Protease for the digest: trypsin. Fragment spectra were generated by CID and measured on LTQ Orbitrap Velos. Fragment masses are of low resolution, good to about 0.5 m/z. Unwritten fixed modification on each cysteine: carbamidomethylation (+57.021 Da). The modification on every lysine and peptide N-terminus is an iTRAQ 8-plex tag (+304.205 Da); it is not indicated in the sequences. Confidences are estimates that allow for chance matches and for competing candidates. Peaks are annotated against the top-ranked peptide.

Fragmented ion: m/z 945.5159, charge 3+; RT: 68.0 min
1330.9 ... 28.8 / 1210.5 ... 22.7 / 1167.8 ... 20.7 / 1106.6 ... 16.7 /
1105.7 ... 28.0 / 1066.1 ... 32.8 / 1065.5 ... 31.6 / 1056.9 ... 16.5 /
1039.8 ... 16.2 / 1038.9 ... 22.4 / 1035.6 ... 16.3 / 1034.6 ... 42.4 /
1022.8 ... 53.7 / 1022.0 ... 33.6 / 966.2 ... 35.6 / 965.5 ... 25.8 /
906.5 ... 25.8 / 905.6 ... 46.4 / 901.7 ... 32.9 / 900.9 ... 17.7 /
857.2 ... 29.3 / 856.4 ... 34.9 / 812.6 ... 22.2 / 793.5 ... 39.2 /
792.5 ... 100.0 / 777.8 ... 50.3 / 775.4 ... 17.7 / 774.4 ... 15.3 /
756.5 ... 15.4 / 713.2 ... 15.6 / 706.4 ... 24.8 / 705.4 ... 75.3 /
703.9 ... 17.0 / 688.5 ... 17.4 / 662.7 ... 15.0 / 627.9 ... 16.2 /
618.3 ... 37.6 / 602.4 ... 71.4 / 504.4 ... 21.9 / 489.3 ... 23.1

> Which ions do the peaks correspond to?
504.4: y4, 618.3: y5, 705.4: y6, 792.5: y7, 905.6: y8, 1034.6: y9, 1105.7: y10, 489.3: b2, 602.4: b3, 812.6: b5, 1038.9: b7, 1167.8: b8, 627.9: b9++, 900.9: b15++, 965.5: b16++, 1022.0: b17++, 1065.5: b18++, 1330.9: b23++, 774.4: y7-H2O, 775.4: y7-NH3, 777.8: b12-H2O++, 706.4: y6 iso1, 793.5: y7 iso1, 906.5: y8 iso1, 1035.6: y9 iso1, 1039.8: b7 iso1, 1106.6: y10 iso1

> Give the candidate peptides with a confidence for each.
  ALLPLLLESSTESAAEISSNSLER, probability 0.99

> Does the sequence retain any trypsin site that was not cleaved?
It has none.

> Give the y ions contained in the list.
y4, y5, y6, y7, y8, y9 and y10.

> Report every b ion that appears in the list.
b2, b3, b5, b7, b8, b9, b15, b16, b17, b18 and b23.